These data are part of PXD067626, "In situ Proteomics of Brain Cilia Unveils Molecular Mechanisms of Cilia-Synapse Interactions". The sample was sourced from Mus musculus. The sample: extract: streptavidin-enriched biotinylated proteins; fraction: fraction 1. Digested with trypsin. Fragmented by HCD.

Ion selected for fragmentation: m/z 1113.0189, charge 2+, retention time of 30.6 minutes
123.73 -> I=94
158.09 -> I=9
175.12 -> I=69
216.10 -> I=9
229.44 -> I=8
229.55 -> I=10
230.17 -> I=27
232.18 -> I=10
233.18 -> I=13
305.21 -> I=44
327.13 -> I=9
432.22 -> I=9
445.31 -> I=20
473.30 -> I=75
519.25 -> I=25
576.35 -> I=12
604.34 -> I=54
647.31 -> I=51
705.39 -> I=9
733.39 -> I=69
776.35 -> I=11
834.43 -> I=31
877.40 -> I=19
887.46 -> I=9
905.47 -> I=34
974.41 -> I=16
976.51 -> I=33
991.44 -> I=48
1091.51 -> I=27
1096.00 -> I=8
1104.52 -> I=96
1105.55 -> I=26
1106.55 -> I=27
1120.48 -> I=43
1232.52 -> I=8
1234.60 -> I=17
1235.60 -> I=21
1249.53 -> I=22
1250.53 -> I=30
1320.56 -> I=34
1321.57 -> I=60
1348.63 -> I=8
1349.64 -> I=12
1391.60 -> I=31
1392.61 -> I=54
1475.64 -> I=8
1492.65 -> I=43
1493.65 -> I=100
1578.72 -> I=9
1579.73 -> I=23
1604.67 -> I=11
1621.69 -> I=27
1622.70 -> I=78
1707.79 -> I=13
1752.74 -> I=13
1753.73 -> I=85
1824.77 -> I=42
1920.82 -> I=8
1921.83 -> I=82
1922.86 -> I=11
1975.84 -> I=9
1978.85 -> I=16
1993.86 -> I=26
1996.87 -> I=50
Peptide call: [TMTpro]-PAMETAAEENTEQSQER
Confidence in the match: almost certain
Chemical formula: C83[13C]7H146N24[15N]2O37S | Precursor mass error: -0.3 ppm | Matched intensity: 56% | Bonds covered: 14 of 16 | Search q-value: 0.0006 | From protein: Neuronal membrane glycoprotein M6-b (Gpm6b, P35803) | Protein's organism: Mus musculus | Stretches of unproven order: P1-A2, Q15-E16
Peaks accounted for: y1+ +R (175.12), y3+ +QE (432.22), y4+ +S (519.25), y5+ +Q (647.31), y6+ +E (776.35), y7+ +T (877.40), y8+ +N (991.44), y9+ +E (1120.48), y10+ +E (1249.53), y11+ +A (1320.56), y12+ +A (1391.60), y13+ +T (1492.65), y14+ +E (1621.69), y15+ +M (1752.74), b2+ +[TMTpro]-PA (473.30), b3+ +M (604.34), b4+ +E (733.39), b5+ +T (834.43), b6+ +A (905.47), b7+ +A (976.51), b8+ +E (1105.55), b9+ +E (1234.60), b10+ +N (1348.63), b12+ +TE (1578.72), y1-NH3+ (158.09), y8-NH3+ (974.41), y14-NH3+ (1604.67), b6-H2O+ (887.46), a2+ (445.31), a3+ (576.35), a4+ (705.39), precursor-NH3++ (1104.52), internal-NT (216.10), whole tag (305.21), b8+ 13C (1106.55), b9+ 13C (1235.60), y10+ 13C (1250.53), b10+ 13C (1349.64)